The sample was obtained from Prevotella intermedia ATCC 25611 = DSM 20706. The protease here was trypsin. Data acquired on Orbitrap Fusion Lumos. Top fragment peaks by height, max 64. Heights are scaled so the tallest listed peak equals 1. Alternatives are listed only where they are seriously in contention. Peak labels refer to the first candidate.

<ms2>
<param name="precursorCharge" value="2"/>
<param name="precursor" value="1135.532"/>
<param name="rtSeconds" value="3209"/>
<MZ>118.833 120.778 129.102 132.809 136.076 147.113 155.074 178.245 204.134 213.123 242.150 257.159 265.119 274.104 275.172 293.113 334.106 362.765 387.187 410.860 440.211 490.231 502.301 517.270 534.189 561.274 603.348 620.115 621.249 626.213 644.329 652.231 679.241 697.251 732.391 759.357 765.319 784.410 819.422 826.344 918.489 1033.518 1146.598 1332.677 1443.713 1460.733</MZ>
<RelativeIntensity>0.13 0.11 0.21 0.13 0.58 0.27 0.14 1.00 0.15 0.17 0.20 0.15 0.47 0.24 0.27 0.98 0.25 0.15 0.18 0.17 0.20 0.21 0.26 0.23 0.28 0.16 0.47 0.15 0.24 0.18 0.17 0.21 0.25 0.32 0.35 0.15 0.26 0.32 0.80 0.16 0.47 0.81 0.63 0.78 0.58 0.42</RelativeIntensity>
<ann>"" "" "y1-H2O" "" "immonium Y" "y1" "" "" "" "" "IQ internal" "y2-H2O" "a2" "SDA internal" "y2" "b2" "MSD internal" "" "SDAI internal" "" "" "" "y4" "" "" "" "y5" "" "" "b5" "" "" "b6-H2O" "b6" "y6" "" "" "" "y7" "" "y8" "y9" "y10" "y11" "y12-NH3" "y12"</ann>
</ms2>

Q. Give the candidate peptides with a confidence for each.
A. YEMSDAIQWLDVSETNLQK
Conf.: high

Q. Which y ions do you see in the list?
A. y1, y2, y4, y5, y6, y7, y8, y9, y10, y11 and y12.

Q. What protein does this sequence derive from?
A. Internalin-related protein (PI172_0171, A0AAD1BFV3), residues 501 to 519; number of other genes with the same peptide: 7.